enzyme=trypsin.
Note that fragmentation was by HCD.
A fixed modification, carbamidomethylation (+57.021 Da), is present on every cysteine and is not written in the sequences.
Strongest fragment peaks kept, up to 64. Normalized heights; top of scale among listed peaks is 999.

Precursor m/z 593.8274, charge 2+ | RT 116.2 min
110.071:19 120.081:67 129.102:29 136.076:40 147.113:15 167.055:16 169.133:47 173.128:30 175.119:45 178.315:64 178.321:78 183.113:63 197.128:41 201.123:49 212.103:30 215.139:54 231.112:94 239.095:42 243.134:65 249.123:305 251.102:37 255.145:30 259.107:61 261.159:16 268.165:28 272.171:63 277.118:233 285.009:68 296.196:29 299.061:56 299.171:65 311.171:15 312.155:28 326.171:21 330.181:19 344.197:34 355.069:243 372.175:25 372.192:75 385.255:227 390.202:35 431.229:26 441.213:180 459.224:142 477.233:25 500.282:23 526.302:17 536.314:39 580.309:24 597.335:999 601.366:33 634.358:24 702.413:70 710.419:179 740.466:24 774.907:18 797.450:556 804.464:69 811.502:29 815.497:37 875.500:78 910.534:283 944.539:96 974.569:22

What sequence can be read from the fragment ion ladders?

The precursor appears at m/z 593.8274 with charge 2+; its neutral mass is 1185.640 Da.

y-ion series, C-terminus onward, starting at 19.018 (water plus a proton):
y1 175.119: +156.101 = R
y2 272.171: +97.052 = P
y3 385.255: +113.084 = L/I
y4 500.282: +115.027 = D
y5 597.335: +97.053 = P
y6 710.419: +113.084 = L/I
y7 797.450: +87.031 = S
y8 910.534: +113.084 = L/I
MH+ minus the last y ion: 276.11 = a mass that would fit E + F

b-ion ladder, read starting at the N-terminus, from a single proton (1.007):
b2 277.118: +276.111 = a mass that would fit E + F
b3 390.202: +113.084 = L/I
b4 477.233: +87.031 = S

From these steps alone: (276.111 Da)LSLPDLPR. L is written for L/I.

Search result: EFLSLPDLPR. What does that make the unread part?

EF weighs 276.111, for the gap of 276.111.
Peptide mass: 1185.639 Da (calculated).

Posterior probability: 99%
Ion assignments:
y1	175.119
y2	272.171
y3	385.255
y4	500.282
y5	597.335
y5++	299.171
y6	710.419
y7	797.450
y8	910.534
b2	277.118
b3	390.202
b4	477.233
y2-NH3	255.145
y5-NH3	580.309
b2-H2O	259.107
b3-H2O	372.192
b4-H2O	459.224
a2	249.123
int. LS-CO	173.128
int. LS-H2O	183.113
int. LS	201.123
int. FL	261.159
int. LPD	326.171
imm F	120.081